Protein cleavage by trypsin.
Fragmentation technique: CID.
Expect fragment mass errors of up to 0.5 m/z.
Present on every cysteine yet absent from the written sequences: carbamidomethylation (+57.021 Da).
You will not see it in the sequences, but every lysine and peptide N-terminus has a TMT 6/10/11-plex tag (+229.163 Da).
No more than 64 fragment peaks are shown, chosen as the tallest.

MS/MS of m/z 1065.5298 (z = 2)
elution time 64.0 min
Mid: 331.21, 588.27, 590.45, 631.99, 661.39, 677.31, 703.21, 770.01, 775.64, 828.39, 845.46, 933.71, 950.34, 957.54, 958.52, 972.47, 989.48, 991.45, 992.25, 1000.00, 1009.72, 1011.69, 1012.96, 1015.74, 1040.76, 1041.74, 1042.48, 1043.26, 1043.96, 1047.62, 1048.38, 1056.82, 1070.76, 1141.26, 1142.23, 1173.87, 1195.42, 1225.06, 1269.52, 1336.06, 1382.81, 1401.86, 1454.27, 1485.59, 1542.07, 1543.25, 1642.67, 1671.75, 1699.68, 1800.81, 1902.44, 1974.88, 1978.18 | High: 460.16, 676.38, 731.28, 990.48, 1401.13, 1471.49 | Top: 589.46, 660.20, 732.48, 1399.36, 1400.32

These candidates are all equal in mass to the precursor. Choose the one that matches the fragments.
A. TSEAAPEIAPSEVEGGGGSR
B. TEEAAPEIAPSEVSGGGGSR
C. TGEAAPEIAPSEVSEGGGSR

Selected: B, TEEAAPEIAPSEVSGGGGSR. b and y ions matched to peaks: 1 for A, 15 for B and 4 for C.

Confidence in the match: high, 99%
Fragment assignments:
m/z 1399.36: y_15
m/z 660.20: b_4
m/z 589.46: b_3
m/z 731.28: b_5
m/z 460.16: b_2
m/z 676.38: y_8
m/z 590.45: b_3 M+1
m/z 989.48: y_11
m/z 1141.26: b_9
m/z 1056.82: precursor-H2O++
m/z 703.21: a_5
m/z 1042.48: a_8 or y_12-H2O
m/z 1070.76: b_8
m/z 828.39: b_6
m/z 972.47: y_11-NH3
m/z 957.54: b_7
m/z 661.39: b_4 M+1
m/z 331.21: b_1